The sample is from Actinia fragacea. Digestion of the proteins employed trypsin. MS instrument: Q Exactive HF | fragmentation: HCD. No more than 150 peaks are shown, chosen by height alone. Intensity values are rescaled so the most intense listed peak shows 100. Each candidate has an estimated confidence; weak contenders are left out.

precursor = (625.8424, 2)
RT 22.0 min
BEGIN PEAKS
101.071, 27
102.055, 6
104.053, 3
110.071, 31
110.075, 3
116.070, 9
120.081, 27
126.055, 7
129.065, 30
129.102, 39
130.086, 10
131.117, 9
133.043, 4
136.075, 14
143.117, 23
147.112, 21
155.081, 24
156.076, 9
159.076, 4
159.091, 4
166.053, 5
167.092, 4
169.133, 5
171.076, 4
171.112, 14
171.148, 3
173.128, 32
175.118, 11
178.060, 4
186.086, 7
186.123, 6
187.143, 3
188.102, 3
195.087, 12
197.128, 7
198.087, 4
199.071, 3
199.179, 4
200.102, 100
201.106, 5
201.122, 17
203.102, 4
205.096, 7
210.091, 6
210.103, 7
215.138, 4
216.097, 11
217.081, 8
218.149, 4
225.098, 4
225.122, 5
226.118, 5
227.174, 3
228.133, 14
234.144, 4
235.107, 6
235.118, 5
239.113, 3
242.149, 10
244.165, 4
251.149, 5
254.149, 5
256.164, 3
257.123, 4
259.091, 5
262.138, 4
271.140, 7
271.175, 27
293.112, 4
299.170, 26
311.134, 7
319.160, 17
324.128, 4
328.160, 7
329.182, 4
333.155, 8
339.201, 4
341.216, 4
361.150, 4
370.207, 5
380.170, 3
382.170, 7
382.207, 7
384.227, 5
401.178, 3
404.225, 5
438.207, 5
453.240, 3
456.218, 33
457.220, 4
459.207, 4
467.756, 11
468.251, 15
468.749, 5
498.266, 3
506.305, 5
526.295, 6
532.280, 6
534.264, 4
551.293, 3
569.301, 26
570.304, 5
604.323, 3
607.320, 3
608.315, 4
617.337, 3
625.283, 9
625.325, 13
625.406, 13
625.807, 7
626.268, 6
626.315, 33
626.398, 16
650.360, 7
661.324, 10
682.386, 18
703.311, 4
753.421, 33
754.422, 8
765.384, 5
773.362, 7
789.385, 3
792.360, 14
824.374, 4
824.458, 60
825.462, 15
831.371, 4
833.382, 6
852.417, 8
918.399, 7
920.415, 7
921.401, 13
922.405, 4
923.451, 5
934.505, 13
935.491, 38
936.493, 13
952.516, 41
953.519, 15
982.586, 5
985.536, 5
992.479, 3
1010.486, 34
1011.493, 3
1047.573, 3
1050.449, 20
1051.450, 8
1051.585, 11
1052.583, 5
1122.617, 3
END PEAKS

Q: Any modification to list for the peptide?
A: No, none.

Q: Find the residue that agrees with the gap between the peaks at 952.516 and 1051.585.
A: Gap: 99.069 | Match: valine (V) | Residue mass: 99.068

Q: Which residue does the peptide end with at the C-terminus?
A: The residue is lysine (K).

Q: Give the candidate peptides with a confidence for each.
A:
- GAAVQAAILHGDK	almost certain

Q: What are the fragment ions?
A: b3 at 200.102; y8 at 824.458; y9 at 952.516; y1-H2O at 129.102; y9-NH3 at 935.491; y4 at 456.218; y7 at 753.421; Imm-H at 110.071; b2 at 129.065; a2 at 101.071; a4 at 271.175; b7 at 569.301; b4 at 299.170; internal-AV-CO at 143.117; y1 at 147.112; b8 at 682.386; y3 at 319.160; y9-NH3^2 at 468.251; y8 iso1 at 825.462; y9 iso1 at 953.519; internal-VQ at 228.133; internal-AV at 171.112; y9-NH3 iso1 at 936.493; y9-H2O at 934.505; internal-HG at 195.087; y9-H2O^2 at 467.756; y10 at 1051.585; y1-NH3 at 130.086; internal-AAV at 242.149; y7 iso1 at 754.422; internal-QAA at 271.140; y10^2 at 526.295; b3 iso1 at 201.106; b7 iso1 at 570.304; internal-AAVQ at 370.207; y9-NH3^2 iso1 at 468.749; y10 iso1 at 1052.583; y4-H2O at 438.207; internal-LH at 251.149; y2 at 262.138; internal-IL-CO at 199.179; internal-HG-CO at 167.092; y4 iso1 at 457.220; internal-IL at 227.174; y11 at 1122.617; b7-H2O at 551.293; b6 at 498.266; internal-AAI at 256.164

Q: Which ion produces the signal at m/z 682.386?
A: m/z 682.386 corresponds to b8, i.e. the first 8 residues (GAAVQAAI), charge 1+.

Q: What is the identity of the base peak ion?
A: Ion b3 is the peak at m/z 200.102: the first 3 residues (GAA), charge 1+.